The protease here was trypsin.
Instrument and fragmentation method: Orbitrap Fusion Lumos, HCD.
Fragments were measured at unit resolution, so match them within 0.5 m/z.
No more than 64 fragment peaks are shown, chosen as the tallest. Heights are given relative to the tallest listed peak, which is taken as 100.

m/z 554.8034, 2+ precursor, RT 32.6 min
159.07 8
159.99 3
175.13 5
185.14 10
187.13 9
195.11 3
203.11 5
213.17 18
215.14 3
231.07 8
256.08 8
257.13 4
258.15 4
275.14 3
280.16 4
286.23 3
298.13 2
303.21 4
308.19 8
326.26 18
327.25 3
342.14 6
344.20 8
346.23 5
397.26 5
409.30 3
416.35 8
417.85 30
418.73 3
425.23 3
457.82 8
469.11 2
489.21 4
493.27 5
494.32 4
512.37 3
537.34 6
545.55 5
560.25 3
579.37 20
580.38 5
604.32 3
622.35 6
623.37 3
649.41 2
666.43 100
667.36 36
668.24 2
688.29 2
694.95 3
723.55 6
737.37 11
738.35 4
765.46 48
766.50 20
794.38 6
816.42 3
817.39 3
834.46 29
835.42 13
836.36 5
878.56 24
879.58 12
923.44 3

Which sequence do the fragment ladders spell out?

Charge 2+ and m/z 554.8034 put the neutral mass of the precursor at 1107.592 Da.

y series from the C-terminal end, starting value H2O + H+ (19.018):
y1 175.13: +156.11 = R
y2 303.21: +128.08 = K/Q
y3 416.35: +113.14 = L/I
y4 579.37: +163.02 = Y
y5 666.43: +87.06 = S
y6 765.46: +99.03 = V
y7 878.56: +113.10 = L/I
From the end of the y ladder to the whole peptide (MH+): 230.04 = a gap consistent with D + D, or E + T, or M + V

Reading from the N-terminal end, the b series starts at a proton (1.007):
b2 231.07: +230.06 = a gap consistent with D + D, or E + T, or M + V
b3 344.20: +113.13 = L/I

From these steps alone: [gap 230.06]LVSYL(K/Q)R. L is written for L/I.

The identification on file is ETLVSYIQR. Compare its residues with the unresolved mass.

230.06 Da is ET, whose residues add up to 230.090.
The peptide's calculated mass is 1107.592 Da.

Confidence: near certain
Marked peaks:
175.13  y1
203.11  a2
213.17  b2-H2O
231.07  b2
286.23  y2-NH3
303.21  y2
326.26  b3-H2O
344.20  b3
416.35  y3
425.23  b4-H2O
512.37  b5-H2O
579.37  y4
580.38  y4 iso1
649.41  y5-NH3
666.43  y5
667.36  y5 iso1
765.46  y6
766.50  y6 iso1
878.56  y7
879.58  y7 iso1